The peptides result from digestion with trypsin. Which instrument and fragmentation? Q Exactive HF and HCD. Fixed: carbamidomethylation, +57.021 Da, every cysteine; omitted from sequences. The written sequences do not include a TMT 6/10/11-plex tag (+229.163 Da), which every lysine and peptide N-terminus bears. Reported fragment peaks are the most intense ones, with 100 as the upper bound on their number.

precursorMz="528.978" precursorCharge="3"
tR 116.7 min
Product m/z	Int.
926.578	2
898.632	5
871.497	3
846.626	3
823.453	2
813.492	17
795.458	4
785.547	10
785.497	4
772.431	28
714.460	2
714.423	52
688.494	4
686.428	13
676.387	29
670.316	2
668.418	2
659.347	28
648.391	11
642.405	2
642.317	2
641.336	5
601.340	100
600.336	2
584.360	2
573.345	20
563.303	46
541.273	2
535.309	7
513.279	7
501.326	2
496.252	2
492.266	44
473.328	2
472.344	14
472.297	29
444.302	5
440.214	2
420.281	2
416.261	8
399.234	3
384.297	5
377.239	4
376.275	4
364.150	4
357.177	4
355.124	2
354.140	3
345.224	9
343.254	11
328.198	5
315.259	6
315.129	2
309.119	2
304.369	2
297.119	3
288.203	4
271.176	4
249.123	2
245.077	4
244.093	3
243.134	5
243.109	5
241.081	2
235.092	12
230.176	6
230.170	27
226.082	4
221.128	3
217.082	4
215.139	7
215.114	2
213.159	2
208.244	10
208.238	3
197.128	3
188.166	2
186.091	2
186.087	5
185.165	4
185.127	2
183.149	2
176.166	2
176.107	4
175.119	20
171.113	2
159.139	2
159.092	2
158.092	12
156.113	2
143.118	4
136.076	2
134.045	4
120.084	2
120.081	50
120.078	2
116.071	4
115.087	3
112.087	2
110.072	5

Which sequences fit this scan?
#1 LEELVLENAGLR (0.99)

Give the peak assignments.
immonium R-NH3 = 112.087, internal GL-CO = 143.118, y1-NH3+ = 158.092, internal GL = 171.113, y1+ = 175.119, internal LV-CO = 185.165, internal NA = 186.087, internal LV = 213.159, internal EL-CO = 215.139, internal EN-H2O = 226.082, intact tag = 230.170, internal NAG = 243.109, internal EL = 243.134, internal EN = 244.093, y2-NH3+ = 271.176, y2+ = 288.203, internal ENA-H2O = 297.119, internal ENA = 315.129, a1+ = 315.259, y3-NH3+ = 328.198, b1+ = 343.254, y3+ = 345.224, internal LEN = 357.177, y4-NH3+ = 399.234, y4+ = 416.261, a2+ = 444.302, b2+ = 472.297, y5-NH3+ = 513.279, a3+ = 573.345, b3+ = 601.340, y6-H2O+ = 641.336, y6-NH3+ = 642.317, y6+ = 659.347, a4+ = 686.428, b4+ = 714.423, y7+ = 772.431, a5+ = 785.497, b5+ = 813.492, y8+ = 871.497, b6+ = 926.578

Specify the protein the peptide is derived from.
F-actin-uncapping protein LRRC16A (CARMIL1, Q5VZK9), residues 248 to 259.